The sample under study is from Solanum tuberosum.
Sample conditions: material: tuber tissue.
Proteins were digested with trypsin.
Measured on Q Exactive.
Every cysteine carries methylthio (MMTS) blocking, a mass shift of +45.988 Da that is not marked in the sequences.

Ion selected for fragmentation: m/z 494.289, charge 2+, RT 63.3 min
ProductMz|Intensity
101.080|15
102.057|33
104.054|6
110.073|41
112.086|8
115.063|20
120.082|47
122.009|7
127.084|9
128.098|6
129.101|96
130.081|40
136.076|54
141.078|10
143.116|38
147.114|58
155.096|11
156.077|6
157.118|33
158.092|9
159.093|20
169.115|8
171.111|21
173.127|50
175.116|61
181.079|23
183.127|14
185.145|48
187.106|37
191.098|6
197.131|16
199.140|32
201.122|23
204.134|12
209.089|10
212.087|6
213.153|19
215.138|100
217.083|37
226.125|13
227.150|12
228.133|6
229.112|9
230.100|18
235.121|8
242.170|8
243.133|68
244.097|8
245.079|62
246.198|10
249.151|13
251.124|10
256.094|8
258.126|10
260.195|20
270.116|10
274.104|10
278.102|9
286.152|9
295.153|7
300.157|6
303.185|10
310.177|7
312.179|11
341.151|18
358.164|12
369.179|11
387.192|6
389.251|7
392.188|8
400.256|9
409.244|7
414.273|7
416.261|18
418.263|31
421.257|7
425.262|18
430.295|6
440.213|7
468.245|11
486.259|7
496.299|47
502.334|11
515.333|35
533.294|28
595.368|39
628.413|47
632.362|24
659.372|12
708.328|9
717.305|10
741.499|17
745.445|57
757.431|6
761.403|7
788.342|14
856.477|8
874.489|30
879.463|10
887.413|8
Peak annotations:
mz,ion
147.114,y1 +K
260.195,y2 +I
418.263,y4 +GT
533.294,y5 +D
632.362,y6 +V
745.445,y7 +L
874.489,y8 +E
243.133,b2 +IE
129.101,y1-H2O
400.256,y4-H2O
201.122,y4-NH3²⁺
856.477,y8-H2O
215.138,a2
256.094,int(DGT-H2O)
274.104,int(DGT)
Leading candidate: IELVDGTIK
Posterior probability: 0.99
Modifications: none
Chemical formula: C44H78N10O15
Calculated mass: 986.5648 Da
Backbone bonds with an ion: 7 of 8
Source protein: threonine--tRNA ligase (KY290_026545, A0ABQ7UWS1)
Location: 55-63
Species: Solanum tuberosum
Order taken from the database: G6-T7